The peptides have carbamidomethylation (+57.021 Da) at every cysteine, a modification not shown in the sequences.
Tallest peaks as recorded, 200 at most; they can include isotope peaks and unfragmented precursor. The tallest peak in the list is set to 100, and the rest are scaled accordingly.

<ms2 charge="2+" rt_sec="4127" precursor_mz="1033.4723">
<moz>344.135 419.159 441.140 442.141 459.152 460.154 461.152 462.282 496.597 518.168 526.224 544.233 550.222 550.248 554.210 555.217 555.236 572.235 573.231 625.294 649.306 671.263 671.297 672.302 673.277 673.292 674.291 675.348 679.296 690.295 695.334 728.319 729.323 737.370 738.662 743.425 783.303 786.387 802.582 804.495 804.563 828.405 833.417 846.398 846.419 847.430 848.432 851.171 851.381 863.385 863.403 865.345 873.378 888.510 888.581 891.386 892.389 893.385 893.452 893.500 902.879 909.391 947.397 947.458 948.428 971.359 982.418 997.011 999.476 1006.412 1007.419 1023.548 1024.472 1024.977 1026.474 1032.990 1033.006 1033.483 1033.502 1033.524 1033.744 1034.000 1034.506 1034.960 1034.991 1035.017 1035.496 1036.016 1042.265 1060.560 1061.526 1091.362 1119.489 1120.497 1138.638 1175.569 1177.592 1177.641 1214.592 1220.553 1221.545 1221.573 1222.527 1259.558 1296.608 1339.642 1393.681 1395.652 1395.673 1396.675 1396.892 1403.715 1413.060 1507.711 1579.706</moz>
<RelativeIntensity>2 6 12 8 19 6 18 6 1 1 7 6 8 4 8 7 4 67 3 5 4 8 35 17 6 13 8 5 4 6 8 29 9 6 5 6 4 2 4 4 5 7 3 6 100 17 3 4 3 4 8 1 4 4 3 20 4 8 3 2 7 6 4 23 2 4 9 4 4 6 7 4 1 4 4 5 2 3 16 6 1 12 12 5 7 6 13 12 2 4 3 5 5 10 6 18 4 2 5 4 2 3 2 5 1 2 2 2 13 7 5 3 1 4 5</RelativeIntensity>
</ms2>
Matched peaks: {"846.42": "y8", "947.46": "y9 +T", "1060.56": "y10 +L", "1175.57": "y11 +D", "1395.67": "y13 +GY", "459.15": "b4", "572.24": "b5 +I", "671.30": "b6 +V", "728.32": "b7 +G", "891.39": "b8 +Y", "1006.41": "b9 +D", "1119.49": "b10 +L", "1220.55": "b11 +T", "828.41": "y8-H2O", "441.14": "b4-H2O", "873.38": "b8-H2O", "1024.47": "precursor-H2O++", "1024.98": "precursor-NH3++", "1033.48": "precursor++", "442.14": "b4-H2O isotope", "460.15": "b4 isotope", "672.30": "b6 isotope", "729.32": "b7 isotope", "847.43": "y8 isotope", "848.43": "y8 2nd isotope", "892.39": "b8 isotope", "1007.42": "b9 isotope", "1396.68": "y13 isotope"}
Match: (-17.03)-QMSEIVGYDLTPDSGTTLR (confidence 0.90)
Mass error: -18.1 ppm | Backbone bonds with an ion: 8 of 18 | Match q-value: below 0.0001 | Neutral mass: 2064.930 Da | Residues the ladder does not order: Q1-E4, P12-R19

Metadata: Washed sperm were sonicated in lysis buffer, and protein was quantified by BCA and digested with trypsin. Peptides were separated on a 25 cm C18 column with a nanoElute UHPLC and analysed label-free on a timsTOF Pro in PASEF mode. Proteins were cut into peptides with trypsin. The instrument was timsTOF Pro.